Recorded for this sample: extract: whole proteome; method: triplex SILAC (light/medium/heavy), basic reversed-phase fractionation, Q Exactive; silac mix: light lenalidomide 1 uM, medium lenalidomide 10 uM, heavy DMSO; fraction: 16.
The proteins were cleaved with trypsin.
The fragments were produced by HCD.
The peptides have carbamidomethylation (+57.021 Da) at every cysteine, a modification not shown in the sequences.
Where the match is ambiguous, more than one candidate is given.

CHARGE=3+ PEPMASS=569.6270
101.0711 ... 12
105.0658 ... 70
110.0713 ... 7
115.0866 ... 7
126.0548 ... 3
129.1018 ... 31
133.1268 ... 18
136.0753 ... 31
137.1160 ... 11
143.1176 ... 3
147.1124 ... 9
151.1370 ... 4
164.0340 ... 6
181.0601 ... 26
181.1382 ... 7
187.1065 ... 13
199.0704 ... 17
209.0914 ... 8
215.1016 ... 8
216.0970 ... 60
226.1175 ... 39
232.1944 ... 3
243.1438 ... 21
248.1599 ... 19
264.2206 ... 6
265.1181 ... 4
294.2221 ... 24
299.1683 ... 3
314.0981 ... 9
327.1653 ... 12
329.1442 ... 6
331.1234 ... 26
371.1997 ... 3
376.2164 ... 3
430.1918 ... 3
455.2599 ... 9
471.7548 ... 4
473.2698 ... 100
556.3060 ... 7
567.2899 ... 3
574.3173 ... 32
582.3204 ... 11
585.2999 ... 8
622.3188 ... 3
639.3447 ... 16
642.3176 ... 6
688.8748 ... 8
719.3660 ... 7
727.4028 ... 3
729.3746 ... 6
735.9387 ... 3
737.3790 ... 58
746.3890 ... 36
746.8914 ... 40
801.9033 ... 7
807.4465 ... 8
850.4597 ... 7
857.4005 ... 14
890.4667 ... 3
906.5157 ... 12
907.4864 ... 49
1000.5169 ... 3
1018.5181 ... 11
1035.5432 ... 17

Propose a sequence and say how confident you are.
SQDVNKQGLYTPQTK (99%)

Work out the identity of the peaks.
{"101.07": "imm Q", "129.10": "y1-H2O", "136.08": "imm Y", "147.11": "y1", "187.11": "int(DV-CO)", "199.07": "b2-NH3", "215.10": "int(DV)", "216.10": "b2", "226.12": "int(PQ)", "243.14": "int(NK)", "248.16": "y2", "265.12": "int(YT)", "299.17": "int(QGL)", "314.10": "b3-NH3", "327.17": "int(TPQ)", "329.14": "int(DVN)", "331.12": "b3", "371.20": "int(NKQ)", "376.22": "y3", "430.19": "b4", "455.26": "y4-H2O", "473.27": "y4", "556.31": "y5-H2O", "574.32": "y5", "582.32": "y10++", "639.34": "y11++", "688.87": "y12++", "719.37": "y6-H2O", "737.38": "y6", "746.39": "y13++", "746.89": "y13++ isotope", "801.90": "y14-NH3++", "850.46": "y7", "857.40": "b8", "890.47": "y8-NH3", "907.49": "y8", "1018.52": "y9-NH3", "1035.54": "y9"}

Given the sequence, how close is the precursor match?
The m/z should be 569.6284 in theory, so the error is -2.5 ppm.

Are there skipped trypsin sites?
Uncut after K6; total 1.

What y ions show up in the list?
y1, y2, y3, y4, y5, y6, y7, y8, y9, y10, y11, y12 and y13.